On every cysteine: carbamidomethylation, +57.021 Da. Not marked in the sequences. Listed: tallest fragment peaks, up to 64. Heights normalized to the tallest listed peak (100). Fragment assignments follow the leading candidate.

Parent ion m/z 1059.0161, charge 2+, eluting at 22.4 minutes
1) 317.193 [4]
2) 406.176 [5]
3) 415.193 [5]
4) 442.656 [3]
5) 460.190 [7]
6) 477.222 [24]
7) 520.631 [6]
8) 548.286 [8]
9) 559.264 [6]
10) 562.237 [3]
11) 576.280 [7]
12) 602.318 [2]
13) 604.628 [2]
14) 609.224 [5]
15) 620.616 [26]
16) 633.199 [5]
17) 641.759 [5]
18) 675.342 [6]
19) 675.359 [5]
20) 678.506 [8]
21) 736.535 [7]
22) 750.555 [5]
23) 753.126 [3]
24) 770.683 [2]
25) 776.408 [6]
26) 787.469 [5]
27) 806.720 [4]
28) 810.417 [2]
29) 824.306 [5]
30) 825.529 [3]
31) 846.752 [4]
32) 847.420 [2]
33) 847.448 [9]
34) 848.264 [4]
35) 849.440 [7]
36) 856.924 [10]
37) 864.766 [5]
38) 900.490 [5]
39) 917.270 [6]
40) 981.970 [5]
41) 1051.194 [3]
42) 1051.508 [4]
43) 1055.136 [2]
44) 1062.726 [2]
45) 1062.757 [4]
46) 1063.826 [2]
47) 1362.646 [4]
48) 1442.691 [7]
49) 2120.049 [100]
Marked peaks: 317.193 (y3 +AAR) | 602.318 (y6 +IGD) | 810.417 (y8 +HA) | 1442.691 (y15) | 981.970 (y20 2+) | 406.176 (b4) | 477.222 (b5 +A) | 576.280 (b6 +V) | 675.359 (b7 +V) | 776.408 (b8 +T) | 847.448 (b9 +A) | 415.193 (y4-NH3) | 847.420 (y18-H2O 2+) | 460.190 (b5-NH3) | 559.264 (b6-NH3)
Rank 1: GPNHAVVTACATGAHAIGDAAR
Assignment confidence: 90%
Runners-up: nothing close
Chemical formula: C87H141N31O29S
Calculated monoisotopic mass: 2116.0232 Da
Error: -2.6 ppm
Explained intensity: 26%
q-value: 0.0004
Protein: 3-oxoacyl-[acyl-carrier-protein] synthase 2 (CCNA_01750, A0A0H3CA77)
Measured neutral mass: 2116.018 Da
Order taken from the database: G1-P2, N3-H4, C10-A14, H15-A16, I17-D19, A20-R22

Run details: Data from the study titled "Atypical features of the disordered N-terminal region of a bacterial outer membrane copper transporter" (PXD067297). The biological material was derived from Caulobacter vibrioides NA1000. Sample conditions: strain: NA1000; medium: PYE. The digestion used trypsin. Instrument of acquisition: timsTOF Pro.